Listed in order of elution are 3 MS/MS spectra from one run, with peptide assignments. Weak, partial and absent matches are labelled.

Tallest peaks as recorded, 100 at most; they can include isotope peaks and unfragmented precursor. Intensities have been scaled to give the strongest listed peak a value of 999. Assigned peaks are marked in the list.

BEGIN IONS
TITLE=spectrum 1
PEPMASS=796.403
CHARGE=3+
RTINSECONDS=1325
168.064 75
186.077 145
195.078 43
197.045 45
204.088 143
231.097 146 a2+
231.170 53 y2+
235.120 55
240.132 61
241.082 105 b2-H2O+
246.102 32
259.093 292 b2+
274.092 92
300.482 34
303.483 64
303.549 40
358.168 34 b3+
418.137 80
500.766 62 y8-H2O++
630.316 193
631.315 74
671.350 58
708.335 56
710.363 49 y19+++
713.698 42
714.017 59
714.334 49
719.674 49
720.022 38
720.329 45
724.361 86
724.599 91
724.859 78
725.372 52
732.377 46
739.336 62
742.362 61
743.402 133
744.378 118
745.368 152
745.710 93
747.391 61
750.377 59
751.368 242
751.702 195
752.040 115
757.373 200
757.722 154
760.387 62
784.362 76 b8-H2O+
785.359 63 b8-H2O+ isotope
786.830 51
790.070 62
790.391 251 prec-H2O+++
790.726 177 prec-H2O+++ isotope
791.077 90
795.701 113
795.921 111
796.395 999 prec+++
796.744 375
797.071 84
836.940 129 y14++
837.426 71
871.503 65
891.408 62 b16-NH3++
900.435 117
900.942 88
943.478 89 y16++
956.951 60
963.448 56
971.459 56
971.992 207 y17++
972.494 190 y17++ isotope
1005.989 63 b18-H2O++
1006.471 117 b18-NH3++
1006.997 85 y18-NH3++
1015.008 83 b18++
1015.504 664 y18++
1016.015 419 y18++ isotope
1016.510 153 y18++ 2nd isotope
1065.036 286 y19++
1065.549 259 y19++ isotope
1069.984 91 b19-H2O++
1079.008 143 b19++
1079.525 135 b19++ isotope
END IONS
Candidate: EEVSGNVSPGTRREYHTEKLV
Probability: 0.90
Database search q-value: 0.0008; Order taken from the database: N6-V7, S8-E18, L20-V21

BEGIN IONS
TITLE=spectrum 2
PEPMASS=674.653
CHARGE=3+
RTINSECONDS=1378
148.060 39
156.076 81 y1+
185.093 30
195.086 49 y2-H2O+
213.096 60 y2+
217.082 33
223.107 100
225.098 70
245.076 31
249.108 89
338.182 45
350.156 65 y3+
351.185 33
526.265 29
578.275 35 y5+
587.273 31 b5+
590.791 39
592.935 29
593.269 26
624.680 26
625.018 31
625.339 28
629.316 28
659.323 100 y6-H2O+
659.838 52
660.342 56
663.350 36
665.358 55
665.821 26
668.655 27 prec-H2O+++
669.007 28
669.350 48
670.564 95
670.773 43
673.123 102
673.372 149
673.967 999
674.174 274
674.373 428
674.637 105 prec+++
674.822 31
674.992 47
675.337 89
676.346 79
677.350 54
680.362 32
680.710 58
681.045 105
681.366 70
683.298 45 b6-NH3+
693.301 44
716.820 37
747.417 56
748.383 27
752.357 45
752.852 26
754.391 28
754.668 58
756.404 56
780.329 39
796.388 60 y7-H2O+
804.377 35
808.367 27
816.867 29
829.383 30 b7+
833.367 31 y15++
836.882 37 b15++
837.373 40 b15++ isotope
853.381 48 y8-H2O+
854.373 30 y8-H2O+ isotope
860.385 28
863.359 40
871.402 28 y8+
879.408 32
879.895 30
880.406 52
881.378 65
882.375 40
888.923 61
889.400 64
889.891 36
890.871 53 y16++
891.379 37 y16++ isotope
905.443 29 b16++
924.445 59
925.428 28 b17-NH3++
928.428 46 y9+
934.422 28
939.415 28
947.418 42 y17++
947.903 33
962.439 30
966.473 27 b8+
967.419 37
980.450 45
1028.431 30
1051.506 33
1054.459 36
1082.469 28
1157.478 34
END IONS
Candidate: KLDDDLEHQGGHVLDHGH
Probability: 0.99
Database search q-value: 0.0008; Order taken from the database: L6-E7, G11-V13, L14-D15

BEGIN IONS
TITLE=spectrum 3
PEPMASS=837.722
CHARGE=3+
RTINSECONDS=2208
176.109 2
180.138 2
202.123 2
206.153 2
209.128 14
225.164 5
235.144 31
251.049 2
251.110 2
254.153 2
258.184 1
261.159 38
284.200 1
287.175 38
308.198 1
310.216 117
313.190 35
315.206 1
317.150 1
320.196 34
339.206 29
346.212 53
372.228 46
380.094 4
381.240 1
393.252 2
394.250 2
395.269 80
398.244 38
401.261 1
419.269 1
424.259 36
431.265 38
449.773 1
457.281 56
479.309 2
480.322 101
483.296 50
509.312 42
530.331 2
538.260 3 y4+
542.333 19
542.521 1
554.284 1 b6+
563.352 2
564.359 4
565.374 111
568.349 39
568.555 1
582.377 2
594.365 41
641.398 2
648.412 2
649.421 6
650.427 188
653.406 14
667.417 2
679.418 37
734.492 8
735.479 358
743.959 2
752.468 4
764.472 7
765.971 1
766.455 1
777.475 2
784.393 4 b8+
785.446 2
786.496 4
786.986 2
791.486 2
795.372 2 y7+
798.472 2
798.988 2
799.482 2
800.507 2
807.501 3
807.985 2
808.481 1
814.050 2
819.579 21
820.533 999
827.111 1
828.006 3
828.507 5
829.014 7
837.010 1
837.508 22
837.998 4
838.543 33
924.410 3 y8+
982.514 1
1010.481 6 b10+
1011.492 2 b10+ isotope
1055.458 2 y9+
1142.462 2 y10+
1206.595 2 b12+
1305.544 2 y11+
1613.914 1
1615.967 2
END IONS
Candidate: RGPVSGTEPEPVYSMEAADYREA
Probability: 0.60

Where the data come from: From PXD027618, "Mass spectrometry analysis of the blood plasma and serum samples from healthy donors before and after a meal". The sample was prepared from Homo sapiens. Conditions of this sample: material: blood serum; clinical group: healthy; extract: endogenous peptides (below 10 kDa ultrafiltrate, C18 desalted). The workflow contained no protease digestion step. Note that the instrument was Q Exactive HF.